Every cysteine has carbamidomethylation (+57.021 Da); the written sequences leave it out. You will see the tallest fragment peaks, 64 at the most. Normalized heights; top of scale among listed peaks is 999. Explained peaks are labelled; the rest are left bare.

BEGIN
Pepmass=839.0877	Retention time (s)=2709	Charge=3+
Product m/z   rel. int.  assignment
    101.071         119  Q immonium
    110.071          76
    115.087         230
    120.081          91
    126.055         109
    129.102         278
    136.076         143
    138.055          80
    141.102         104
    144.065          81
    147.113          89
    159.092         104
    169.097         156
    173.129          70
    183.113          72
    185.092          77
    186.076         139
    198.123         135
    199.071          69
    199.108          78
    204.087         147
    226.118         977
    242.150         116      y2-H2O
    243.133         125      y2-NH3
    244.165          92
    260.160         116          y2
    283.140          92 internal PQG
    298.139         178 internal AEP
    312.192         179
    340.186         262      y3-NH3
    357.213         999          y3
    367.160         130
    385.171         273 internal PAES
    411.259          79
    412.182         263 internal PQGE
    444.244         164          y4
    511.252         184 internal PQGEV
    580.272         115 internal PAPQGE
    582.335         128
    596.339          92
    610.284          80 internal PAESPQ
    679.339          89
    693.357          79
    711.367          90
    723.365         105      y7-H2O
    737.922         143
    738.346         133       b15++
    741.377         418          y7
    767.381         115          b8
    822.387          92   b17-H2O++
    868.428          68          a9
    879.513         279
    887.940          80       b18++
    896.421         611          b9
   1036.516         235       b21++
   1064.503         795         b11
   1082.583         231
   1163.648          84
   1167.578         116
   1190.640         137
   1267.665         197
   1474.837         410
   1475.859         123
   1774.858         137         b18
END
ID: GRPQEAGAEPAPQGEVSLPAESPQL, probability 0.90
Chemical formula: C107H171N31O39 | Calculated monoisotopic mass: 2514.2350 Da | Precursor error: +2.5 ppm | Backbone bonds with an ion: 8 of 24 | Peptide ends: one end was not made by the enzyme | Order not shown by the fragments: G1-A8, P10-A11, P12-E15, V16-L18, P19-E21, Q24-L25

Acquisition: The digest was prepared with trypsin. Spectra were acquired on Q Exactive HF-X.